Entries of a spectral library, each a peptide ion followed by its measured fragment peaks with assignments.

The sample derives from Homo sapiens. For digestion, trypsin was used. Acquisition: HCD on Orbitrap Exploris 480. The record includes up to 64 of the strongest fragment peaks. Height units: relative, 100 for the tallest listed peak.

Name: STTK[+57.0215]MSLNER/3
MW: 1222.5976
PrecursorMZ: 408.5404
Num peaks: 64
120.081 8
129.102 39
130.086 6
136.076 15
141.102 24
143.082 33
147.113 8
155.082 11
158.093 6 y_1-17
159.077 5
161.092 39 a_2
169.097 25
171.076 8 b_2-18
173.092 20
173.129 10 int SL-28
175.119 60 y_1
175.137 5
185.092 5
186.124 42
189.087 22 b_2
197.092 6
198.124 9
201.087 9
201.124 6 int SL
214.156 7
224.139 8
226.119 5
227.005 17
242.150 8
244.164 6
265.650 6
269.160 7 int TK[+57.0215]-18
270.145 40
287.136 5 y_2-17
287.171 12 int TK[+57.0215]
304.161 22 y_2
329.155 5
345.160 5
384.151 6
401.178 12 y_3-17
417.241 6
418.205 94 y_3
429.173 9
467.747 16 y_7^2
468.242 10
475.727 8
511.243 14
518.266 22 y_8^2
531.289 27 y_4
546.345 6
566.756 8
568.791 7 y_9^2
571.260 7
600.310 6 y_5-18
601.302 5
606.292 8 b_5
618.320 80 y_5
641.326 5
676.299 5 b_6-17
693.321 9 b_6
731.346 6 y_6-18
732.340 6 y_6-17
749.362 100 y_6
934.473 9 y_7
Posterior probability: 0.90

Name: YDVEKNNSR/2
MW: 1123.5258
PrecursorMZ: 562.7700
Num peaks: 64
127.086 3
129.102 27
136.076 100 immonium Y
155.081 3
158.092 3 y_1-17
169.097 3
175.119 14 y_1
187.107 20 int DV-28
201.123 9 int VE-28
207.112 5
212.102 2
215.102 8 int DV
226.118 4
229.118 7 int VE
233.092 16
240.134 13 int EK-18
244.166 3
245.123 2 y_2-17
251.102 30 a_2
258.145 2 int EK
262.151 7 y_2
270.145 2
279.097 65 b_2
301.156 3 y_5-17^2
309.155 3
309.669 12 y_5^2
327.165 3
356.673 3
359.166 3 y_3-17
365.185 12 y_6-18^2
366.181 3
373.220 3
374.190 10 y_6^2
376.193 10 y_3
378.165 9 b_3
415.213 3 y_7-17^2
423.725 26 y_7^2
437.213 3
448.214 4
460.248 3
472.237 4 y_8-18^2
472.727 5 y_8-17^2
473.208 7 y_4-17
481.238 27 y_8^2
490.236 50 y_4
553.765 3 precursor-18^2
554.259 5 precursor-17^2
570.325 5
601.307 7 y_5-17
618.331 68 y_5
670.388 34
729.362 9 y_6-18
730.352 10 y_6-17
747.373 79 y_6
771.437 7
772.457 3
783.444 3
829.415 3 y_7-17
842.471 4
846.442 40 y_7
943.451 2 y_8-18
944.447 4 y_8-17
961.469 26 y_8
971.462 3
Posterior probability: 0.99

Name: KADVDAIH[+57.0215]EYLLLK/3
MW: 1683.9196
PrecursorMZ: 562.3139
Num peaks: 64
120.081 20
129.102 100 y_1-18
129.114 7
130.086 37 y_1-17
136.076 30 immonium Y
143.118 8
147.113 64 y_1
155.118 9
167.093 15
173.128 11
175.118 12
183.114 6 b_2-17
187.107 6
199.181 8
200.138 7 b_2
201.123 5
227.005 17
234.144 9
242.187 6 y_2-18
249.160 7
260.197 18 y_2
346.179 13
360.175 5
373.282 5 y_3
394.126 7
401.167 6 int ADVD
402.719 6
454.233 8 b_8^2
486.777 9 y_7^2
510.243 8 b_9-17^2
518.751 17 b_9^2
556.637 7 precursor-17^3
556.970 13 precursor-17^3 13C
572.284 6
577.284 6
578.281 7
586.289 5
591.775 14 b_10-17^2
600.288 48 b_6
606.261 13
634.317 8
642.832 9
648.310 7 b_11-17^2
656.830 29 b_11^2
685.366 7
685.889 6 y_11^2
713.370 22 b_7
719.349 24
740.347 18
743.407 17 y_12^2
778.466 8 y_6
778.919 20 y_13^2
826.437 6
832.429 10
853.432 12
966.520 6
972.546 12 y_7
1000.429 7
1071.469 7
1113.523 5
1184.557 12
1297.638 8
1574.084 6
1605.882 5
Posterior probability: 0.90

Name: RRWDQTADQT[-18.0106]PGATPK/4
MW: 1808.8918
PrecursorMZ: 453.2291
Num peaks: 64
120.081 10
129.102 74 y_1-18
130.050 6
130.086 15 y_1-17
136.075 19
145.097 6
147.076 14
147.113 27 y_1
153.102 7
158.092 6
167.081 9
173.128 12
175.119 99
181.061 11
224.102 9
226.155 14 y_2-18
230.076 9
234.107 6
244.165 57 y_2
251.102 12
279.096 7
285.665 6 y_6^2
298.674 15
307.661 46 b_4^2
345.211 7 y_3
371.689 7 b_5^2
374.181 7
393.185 6
399.190 10
399.525 11
408.218 6
422.211 27 b_6^2
431.544 36
436.181 16
437.218 20
437.883 7
443.734 7
449.221 9 b_7-17^2
457.732 10 b_7^2
459.881 15
460.221 16
465.556 15 b_12^3
466.240 8
468.290 6
473.272 25 y_5
479.251 6
483.255 8
506.734 7 b_8-17^2
515.246 100 b_8^2
523.756 11
570.329 13 y_6
570.762 7 b_9-17^2
579.272 18 b_9^2
590.282 7 y_12-17^2
597.287 6 b_4-17
599.289 56
612.279 7 b_10-17^2
614.309 11 b_4
689.315 13 b_12-17^2
697.832 11 b_12^2
698.323 7
705.350 8
719.359 8
720.353 6
Posterior probability: 0.90